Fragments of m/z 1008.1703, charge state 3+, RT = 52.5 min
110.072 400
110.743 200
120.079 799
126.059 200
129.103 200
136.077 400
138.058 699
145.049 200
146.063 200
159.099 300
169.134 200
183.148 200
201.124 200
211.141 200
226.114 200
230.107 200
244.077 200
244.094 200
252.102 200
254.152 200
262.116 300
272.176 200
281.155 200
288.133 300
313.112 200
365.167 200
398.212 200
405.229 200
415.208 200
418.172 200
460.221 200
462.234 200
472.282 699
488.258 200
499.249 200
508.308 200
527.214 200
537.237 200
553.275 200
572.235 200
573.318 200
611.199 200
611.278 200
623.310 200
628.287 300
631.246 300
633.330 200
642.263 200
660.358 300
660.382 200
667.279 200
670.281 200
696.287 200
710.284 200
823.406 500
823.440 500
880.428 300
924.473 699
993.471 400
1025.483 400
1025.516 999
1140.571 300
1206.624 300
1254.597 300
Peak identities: 472.282 (y4), 660.358 (y6), 823.440 (y7), 924.473 (y8), 1025.516 (y9), 623.310 (b6), 880.428 (b8), 1140.571 (b10), 1254.597 (b11), 488.258 (b9-18(2+)), 110.072 (Imm-H), 120.079 (Imm-F), 136.077 (Imm-Y)
Candidate: GLLHSDQELFNGGSQDSLVTTYSTSPLR
Confidence in the match: probable
Modifications: none | Formula: C130H204N36O47 | Theoretical neutral mass: 3021.4680 Da | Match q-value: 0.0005 | Measured neutral mass: 3021.489 Da

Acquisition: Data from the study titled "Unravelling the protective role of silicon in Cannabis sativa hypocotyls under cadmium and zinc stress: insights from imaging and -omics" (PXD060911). The sample is from Cannabis sativa. Recorded for this sample: material: hypocotyl; treatment: cadmium + silicon. The peptides come from proteins digested with trypsin. How were the spectra acquired? On TripleTOF 6600, using CID.